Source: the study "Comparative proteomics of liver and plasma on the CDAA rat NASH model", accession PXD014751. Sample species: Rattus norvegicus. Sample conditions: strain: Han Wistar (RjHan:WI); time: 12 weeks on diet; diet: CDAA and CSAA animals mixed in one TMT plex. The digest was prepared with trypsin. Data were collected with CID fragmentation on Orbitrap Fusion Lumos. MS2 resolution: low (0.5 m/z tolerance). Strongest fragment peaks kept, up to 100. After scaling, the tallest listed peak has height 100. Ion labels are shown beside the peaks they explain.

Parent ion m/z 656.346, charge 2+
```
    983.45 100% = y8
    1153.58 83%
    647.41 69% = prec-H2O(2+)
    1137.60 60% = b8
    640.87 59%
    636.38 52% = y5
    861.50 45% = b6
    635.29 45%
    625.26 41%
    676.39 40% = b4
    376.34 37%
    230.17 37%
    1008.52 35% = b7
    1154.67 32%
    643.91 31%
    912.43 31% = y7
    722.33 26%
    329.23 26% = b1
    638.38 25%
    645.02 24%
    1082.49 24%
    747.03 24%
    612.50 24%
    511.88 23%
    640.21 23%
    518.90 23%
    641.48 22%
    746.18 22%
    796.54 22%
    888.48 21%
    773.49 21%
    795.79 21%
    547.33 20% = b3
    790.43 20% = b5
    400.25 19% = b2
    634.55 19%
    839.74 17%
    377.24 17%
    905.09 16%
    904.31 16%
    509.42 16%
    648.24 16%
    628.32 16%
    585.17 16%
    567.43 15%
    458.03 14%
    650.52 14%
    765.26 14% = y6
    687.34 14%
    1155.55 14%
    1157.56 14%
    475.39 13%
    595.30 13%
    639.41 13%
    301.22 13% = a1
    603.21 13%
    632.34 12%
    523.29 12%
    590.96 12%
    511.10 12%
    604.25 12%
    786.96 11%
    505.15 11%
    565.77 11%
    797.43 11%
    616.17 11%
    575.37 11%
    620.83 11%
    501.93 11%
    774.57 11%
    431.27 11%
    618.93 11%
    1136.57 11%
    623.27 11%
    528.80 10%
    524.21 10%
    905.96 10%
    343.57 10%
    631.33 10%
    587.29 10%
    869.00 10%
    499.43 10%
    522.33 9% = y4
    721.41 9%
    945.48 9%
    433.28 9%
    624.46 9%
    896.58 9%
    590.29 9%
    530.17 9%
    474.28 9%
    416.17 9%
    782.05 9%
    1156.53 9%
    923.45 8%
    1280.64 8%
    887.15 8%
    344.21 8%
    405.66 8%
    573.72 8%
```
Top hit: [TMT6plex]-VAFENAFER [almost certain, 99%]
PTMs: a TMT 6/10/11-plex tag on the N-terminus | Chemical formula: C57[13C]4H91N14[15N]O17 | Monoisotopic mass: 1310.6822 Da | Share of listed intensity explained: 28% | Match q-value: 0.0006 | From protein: General vesicular transport factor p115 (Uso1, P41542) | Residues: 204-212 | Species: Rattus norvegicus | Precursor neutral mass: 1310.677 Da | Termini: one end was not made by the enzyme